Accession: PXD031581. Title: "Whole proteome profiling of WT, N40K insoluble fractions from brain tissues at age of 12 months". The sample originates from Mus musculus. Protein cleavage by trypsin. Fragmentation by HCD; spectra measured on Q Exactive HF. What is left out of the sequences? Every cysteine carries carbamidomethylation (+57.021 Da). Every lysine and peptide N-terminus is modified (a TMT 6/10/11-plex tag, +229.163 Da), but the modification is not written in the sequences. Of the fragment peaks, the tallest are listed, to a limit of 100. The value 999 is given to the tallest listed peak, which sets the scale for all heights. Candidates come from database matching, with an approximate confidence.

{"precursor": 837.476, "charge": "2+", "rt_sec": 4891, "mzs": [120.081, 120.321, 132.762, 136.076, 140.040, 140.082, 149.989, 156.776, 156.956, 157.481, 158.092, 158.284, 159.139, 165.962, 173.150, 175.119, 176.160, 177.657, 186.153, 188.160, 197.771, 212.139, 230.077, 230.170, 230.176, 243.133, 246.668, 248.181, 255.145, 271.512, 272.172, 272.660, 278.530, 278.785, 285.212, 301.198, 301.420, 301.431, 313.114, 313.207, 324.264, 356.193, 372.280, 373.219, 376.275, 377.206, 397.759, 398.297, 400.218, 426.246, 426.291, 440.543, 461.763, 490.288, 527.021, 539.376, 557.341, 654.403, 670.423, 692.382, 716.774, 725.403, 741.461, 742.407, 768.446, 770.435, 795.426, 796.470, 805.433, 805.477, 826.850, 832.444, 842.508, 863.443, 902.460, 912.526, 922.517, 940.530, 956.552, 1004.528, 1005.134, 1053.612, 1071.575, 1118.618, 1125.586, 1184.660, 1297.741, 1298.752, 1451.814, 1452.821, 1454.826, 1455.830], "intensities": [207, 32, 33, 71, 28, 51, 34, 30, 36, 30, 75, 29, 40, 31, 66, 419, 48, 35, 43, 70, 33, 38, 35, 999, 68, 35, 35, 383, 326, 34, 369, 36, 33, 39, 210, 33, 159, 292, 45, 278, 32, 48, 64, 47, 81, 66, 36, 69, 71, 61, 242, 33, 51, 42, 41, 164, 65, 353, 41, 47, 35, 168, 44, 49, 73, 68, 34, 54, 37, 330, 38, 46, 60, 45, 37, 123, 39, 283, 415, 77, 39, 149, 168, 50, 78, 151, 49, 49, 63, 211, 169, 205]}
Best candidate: M[+15.9949]LLDNTALLATPR
Posterior probability: 0.99
PTMs: oxidation on M1; Calculated mass: 1672.9385 Da; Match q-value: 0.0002; Protein match: Synaptojanin-2 (Synj2, Q9D2G5); Location: 500-512; Organism: Mus musculus; Observed mass: 1672.937 Da; Residues the ladder does not order: L9-A10
Annotation: 158.092 is y(1)-NH3+, 175.119 is y(1)+, 230.170 is whole tag, 255.145 is y(2)-NH3+, 272.172 is y(2)+, 356.193 is y(3)-NH3+, 373.219 is y(3)+, 377.206 is b(1)+, 400.218 is int. NTAL, 426.246 is y(4)-H2O+, 426.291 is b(2)-CH4SO+, 490.288 is b(2)+, 539.376 is b(3)-CH4SO+, 557.341 is y(5)+, 654.403 is b(4)-CH4SO+, 670.423 is y(6)+, 741.461 is y(7)+, 768.446 is b(5)-CH4SO+, 805.477 is prec-CH4SO++, 832.444 is b(5)+, 842.508 is y(8)+, 940.530 is b(7)-CH4SO+, 956.552 is y(9)+, 1004.528 is b(7)+, 1053.612 is b(8)-CH4SO+, 1071.575 is y(10)+, 1184.660 is y(11)+, 1297.741 is y(12)+, 1298.752 is y(12)+ isotope